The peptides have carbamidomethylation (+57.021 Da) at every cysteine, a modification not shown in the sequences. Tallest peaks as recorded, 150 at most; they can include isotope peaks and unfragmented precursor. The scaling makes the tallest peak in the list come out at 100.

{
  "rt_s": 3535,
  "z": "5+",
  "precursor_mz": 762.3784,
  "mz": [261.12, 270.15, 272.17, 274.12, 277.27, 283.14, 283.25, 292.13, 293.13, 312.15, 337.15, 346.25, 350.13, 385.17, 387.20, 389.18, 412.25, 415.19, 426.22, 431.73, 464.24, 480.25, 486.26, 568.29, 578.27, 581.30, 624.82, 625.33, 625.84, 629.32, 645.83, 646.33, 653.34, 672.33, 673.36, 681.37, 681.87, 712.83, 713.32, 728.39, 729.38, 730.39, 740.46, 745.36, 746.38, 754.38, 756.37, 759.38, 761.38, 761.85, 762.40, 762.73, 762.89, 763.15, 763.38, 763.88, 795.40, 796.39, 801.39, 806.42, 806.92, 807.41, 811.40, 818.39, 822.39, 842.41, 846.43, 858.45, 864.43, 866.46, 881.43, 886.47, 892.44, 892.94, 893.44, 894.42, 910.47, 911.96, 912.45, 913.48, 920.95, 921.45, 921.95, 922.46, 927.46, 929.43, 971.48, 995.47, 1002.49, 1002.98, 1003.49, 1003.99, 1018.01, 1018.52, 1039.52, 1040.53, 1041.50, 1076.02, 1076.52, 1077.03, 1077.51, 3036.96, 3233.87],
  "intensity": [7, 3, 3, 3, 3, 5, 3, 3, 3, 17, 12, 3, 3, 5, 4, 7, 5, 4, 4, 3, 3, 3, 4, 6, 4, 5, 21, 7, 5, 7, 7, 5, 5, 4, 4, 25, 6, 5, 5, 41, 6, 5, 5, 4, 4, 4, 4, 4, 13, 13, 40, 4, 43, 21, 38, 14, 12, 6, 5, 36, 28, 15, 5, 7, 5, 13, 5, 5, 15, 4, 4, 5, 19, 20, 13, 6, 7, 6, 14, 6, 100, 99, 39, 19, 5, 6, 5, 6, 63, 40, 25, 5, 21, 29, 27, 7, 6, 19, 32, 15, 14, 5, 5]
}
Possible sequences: {"IEGSNKVPVDPATYGQFYGGDSYIILYNYRHGGR with an M+1 precursor": "probable"}
Mods: none | Chemical formula: C173H252N46O52 | Precursor neutral mass: 3806.856 Da (M+1 peak)
Identified fragments: int PAT = 270.15 | int PVD = 312.15 | int DPAT = 385.17 | int GSNK = 387.20 | y4 = 426.22 | y9 2+ = 568.29 | y10 2+ = 624.82 | y10 2+ isotope = 625.33 | y10 2+ 2nd isotope = 625.84 | b6 = 629.32 | b13-H2O 2+ = 645.83 | b13-NH3 2+ = 646.33 | y11 2+ = 681.37 | y11 2+ isotope = 681.87 | b7 = 728.39 | y12-NH3 2+ = 754.38 | b15-NH3 2+ = 756.37 | y13 2+ = 806.42 | y13 2+ isotope = 806.92 | y7-NH3 = 842.41 | y15 2+ = 892.44 | y15 2+ isotope = 892.94 | y16-H2O 2+ = 911.96 | y16-NH3 2+ = 912.45 | y16 2+ = 920.95 | y16 2+ isotope = 921.45 | y16 2+ 2nd isotope = 921.95 | y16 2+ 3rd isotope = 922.46 | y17 2+ = 1002.49 | y17 2+ isotope = 1002.98 | y17 2+ 2nd isotope = 1003.49 | y17 2+ 3rd isotope = 1003.99 | b10 = 1039.52 | b10 isotope = 1040.53 | y18 2+ = 1076.02 | y18 2+ isotope = 1076.52 | y18 2+ 2nd isotope = 1077.03

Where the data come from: Derived from Homo sapiens. Urine samples processed on a 96-well MStern blot plate were analysed by proteomics to discover urinary biomarkers of ovarian cyst. The sample: material: urine; method: MStern blot, Q Exactive, 75 min gradient, DDA. The protein sample was treated with trypsin for digestion. Precursor fragmentation: HCD.